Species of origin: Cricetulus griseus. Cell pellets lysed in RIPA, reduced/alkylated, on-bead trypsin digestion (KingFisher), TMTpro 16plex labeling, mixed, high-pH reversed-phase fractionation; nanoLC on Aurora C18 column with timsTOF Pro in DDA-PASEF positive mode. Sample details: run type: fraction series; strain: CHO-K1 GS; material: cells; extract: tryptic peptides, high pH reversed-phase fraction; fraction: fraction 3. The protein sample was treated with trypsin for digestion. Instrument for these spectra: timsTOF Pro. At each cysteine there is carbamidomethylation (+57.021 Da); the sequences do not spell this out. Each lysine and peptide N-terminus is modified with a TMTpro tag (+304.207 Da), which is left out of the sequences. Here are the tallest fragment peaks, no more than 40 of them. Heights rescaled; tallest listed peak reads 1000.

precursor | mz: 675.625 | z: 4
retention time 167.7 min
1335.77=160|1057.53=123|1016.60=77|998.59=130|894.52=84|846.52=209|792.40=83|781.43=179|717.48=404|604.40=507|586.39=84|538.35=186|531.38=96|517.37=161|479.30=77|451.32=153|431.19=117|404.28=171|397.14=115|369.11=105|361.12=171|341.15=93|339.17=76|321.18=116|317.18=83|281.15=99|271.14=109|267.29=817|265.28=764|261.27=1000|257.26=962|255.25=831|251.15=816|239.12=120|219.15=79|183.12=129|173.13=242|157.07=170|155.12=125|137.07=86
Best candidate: VLSLETSINELSSQLNESK, probability 0.99
Formula: C104[13C]14H201N25[15N]4O41
Intensity explained: 22%
Bonds covered: 9 of 18
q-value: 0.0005
Measured neutral mass: 2698.471 Da
Residues the ladder does not order: T6-Q14, N16-E17
Fragment ions:
1335.77=160 "none"|1057.53=123 "none"|1016.60=77 "b7-H2O"|998.59=130 "none"|894.52=84 "y5"|846.52=209 "b5"|792.40=83 "none"|781.43=179 "y4"|717.48=404 "b4"|604.40=507 "b3"|586.39=84 "b3-H2O"|538.35=186 "y2"|531.38=96 "none"|517.37=161 "b2"|479.30=77 "none"|451.32=153 "y1"|431.19=117 "none"|404.28=171 "b1"|397.14=115 "none"|369.11=105 "none"|361.12=171 "none"|341.15=93 "none"|339.17=76 "none"|321.18=116 "none"|317.18=83 "none"|281.15=99 "none"|271.14=109 "none"|267.29=817 "none"|265.28=764 "none"|261.27=1000 "none"|257.26=962 "none"|255.25=831 "none"|251.15=816 "none"|239.12=120 "none"|219.15=79 "none"|183.12=129 "none"|173.13=242 "none"|157.07=170 "none"|155.12=125 "none"|137.07=86 "none"